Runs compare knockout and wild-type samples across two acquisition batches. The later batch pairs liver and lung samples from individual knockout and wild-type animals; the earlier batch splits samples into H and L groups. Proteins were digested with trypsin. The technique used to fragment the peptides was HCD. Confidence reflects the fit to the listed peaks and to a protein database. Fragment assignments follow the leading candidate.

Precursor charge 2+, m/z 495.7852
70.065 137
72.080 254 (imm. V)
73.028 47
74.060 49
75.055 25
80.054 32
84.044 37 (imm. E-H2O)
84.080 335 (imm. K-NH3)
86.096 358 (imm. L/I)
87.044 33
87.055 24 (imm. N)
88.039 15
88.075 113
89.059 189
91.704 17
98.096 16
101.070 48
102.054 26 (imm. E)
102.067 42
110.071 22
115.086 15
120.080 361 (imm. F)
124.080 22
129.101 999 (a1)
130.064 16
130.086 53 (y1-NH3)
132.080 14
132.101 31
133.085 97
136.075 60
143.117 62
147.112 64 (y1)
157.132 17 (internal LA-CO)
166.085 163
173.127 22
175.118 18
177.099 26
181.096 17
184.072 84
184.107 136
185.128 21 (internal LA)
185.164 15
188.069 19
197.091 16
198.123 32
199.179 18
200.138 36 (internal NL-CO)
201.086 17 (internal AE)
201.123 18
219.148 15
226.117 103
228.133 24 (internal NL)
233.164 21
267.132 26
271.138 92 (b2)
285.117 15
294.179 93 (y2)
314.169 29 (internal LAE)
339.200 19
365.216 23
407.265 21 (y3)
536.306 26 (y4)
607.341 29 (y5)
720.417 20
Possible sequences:
  [+57.0215]-VNLAELFK: 0.75
  another sequence or form: 0.25